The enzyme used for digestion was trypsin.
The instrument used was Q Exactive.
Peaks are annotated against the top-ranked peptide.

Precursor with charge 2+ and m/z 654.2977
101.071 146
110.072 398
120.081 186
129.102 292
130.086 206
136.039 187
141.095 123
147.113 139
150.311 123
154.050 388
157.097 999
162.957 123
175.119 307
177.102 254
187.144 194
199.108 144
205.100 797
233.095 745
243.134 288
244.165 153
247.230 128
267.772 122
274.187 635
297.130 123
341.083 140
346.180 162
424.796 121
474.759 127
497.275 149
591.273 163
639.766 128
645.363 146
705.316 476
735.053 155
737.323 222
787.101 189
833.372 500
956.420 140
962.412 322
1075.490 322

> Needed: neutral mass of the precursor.
In daltons, 1306.581, from (m/z − 1.00728) × 2.

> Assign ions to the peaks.
101.071,immonium Q
175.119,y(1)
205.100,a(2)
233.095,b(2)
243.134,internal LE
274.187,y(2)
346.180,b(3)
591.273,y(5)
705.316,y(6)
833.372,y(7)
962.412,y(8)

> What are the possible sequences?
TMLEQNSDDVR
Match confidence: 0.99
Other possibilities: none close

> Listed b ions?
b2 and b3.

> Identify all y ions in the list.
y1, y2, y5, y6, y7 and y8.